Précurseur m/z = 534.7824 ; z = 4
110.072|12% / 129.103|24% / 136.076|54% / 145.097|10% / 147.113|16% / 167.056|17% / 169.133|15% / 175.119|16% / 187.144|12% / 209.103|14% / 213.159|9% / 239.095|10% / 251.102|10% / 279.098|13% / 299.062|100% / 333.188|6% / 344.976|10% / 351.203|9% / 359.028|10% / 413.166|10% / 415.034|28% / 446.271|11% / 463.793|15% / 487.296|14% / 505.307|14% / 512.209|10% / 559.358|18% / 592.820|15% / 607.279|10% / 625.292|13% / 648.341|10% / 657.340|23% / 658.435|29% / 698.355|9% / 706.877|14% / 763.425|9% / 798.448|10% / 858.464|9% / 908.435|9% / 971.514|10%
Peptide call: AHSESIVVETERPVDVAAAR 99%
Chemical formula: C90H150N28O32 | Theoretical neutral mass: 2135.0971 Da | Mass error: +1.6 ppm | Intensity explained: 27% | Observed mass: 2135.100 Da | Order not shown by the fragments: A1-H2, S3-S5, T10-R12, V14-D15, V16-A19
Fragment matches: H immonium 110.072, y1 175.119, b2 209.103, y7²⁺ 351.203, y5 487.296, b5 512.209, y11²⁺ 592.820, b6-H2O 607.279, b6 625.292, y12-H2O²⁺ 648.341, y12²⁺ 657.340, y13-NH3²⁺ 698.355, y13²⁺ 706.877, y8 798.448

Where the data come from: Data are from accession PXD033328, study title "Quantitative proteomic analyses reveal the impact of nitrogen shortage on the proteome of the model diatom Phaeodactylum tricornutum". Sample from Phaeodactylum tricornutum. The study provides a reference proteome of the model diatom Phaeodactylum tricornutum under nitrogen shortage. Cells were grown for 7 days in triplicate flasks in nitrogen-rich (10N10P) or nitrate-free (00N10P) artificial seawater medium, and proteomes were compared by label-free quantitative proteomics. Cleaved with trypsin. The spectra come from Q Exactive HF, and fragmentation was by HCD.